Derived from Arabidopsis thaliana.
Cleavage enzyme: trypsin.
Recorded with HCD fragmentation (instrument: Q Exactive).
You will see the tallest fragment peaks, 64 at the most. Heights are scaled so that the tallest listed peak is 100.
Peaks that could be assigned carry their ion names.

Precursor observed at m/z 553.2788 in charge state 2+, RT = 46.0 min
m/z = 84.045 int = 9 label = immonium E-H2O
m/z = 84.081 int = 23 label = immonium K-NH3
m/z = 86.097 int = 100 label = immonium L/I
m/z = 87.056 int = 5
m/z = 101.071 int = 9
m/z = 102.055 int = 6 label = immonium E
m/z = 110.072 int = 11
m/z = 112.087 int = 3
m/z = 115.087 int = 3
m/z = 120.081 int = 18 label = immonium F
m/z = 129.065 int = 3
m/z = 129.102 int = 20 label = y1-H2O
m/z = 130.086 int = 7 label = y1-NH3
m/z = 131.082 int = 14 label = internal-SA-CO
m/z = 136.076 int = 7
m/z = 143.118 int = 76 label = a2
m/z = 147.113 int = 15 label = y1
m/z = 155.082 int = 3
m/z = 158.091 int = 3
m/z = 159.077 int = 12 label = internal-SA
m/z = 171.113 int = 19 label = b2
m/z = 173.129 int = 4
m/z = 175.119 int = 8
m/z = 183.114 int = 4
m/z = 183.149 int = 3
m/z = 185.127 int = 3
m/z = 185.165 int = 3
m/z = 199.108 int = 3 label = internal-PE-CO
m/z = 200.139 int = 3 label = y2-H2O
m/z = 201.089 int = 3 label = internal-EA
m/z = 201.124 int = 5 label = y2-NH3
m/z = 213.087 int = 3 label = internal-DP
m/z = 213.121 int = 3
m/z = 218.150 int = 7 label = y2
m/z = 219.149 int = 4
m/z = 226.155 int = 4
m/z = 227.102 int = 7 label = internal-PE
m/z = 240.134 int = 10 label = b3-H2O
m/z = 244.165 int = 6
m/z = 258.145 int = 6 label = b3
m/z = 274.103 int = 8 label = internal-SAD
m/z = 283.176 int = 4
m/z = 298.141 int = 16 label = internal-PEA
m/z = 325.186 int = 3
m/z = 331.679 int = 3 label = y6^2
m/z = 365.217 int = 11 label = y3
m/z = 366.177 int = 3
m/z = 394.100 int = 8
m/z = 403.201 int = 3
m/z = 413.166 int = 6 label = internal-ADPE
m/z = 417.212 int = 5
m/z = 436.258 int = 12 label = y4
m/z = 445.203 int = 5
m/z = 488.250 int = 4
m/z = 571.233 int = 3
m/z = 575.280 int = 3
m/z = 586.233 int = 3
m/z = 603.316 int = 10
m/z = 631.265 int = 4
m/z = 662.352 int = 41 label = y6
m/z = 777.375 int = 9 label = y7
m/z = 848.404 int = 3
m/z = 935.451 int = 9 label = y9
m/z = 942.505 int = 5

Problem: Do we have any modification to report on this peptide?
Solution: No, none.

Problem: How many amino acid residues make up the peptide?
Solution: Length: 11 residues.

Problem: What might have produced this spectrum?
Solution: GLSADPEAFAK
How sure: almost certain

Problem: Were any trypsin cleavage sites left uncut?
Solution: No missed cleavages.

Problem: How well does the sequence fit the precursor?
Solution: We calculate m/z 553.2798, so the error is -1.9 ppm.

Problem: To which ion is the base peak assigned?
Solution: The peak at m/z 86.097 belongs to immonium L/I, i.e. the immonium ion of leucine or isoleucine.

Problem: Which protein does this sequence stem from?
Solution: Chlorophyll a-b binding protein 3, chloroplastic (LHCB3, Q9S7M0), residues 81 to 91.